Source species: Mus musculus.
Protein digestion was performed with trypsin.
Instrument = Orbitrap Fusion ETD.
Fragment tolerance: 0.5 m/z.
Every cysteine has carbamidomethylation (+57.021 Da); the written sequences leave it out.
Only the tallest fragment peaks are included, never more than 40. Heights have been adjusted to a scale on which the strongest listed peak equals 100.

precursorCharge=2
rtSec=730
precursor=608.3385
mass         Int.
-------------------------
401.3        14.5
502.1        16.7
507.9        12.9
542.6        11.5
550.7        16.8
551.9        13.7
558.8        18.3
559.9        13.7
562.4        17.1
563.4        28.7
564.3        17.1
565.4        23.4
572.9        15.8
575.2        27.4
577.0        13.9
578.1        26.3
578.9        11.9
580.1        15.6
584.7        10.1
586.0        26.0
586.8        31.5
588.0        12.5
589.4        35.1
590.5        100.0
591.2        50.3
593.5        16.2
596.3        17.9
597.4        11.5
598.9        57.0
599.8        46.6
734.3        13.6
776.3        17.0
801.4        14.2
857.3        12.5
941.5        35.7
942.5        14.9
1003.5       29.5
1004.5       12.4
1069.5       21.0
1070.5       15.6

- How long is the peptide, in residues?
  Length: 11 residues.

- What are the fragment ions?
  y7 at 801.4, y7++ at 401.3, y9 at 1003.5, y10++ at 558.8, b9 at 941.5, b10 at 1069.5, prec-H2O++ at 598.9, b9 M+1 at 942.5, y9 M+1 at 1004.5, b10 M+1 at 1070.5

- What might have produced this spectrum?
  VISDAREAVQK
Certainty: 99%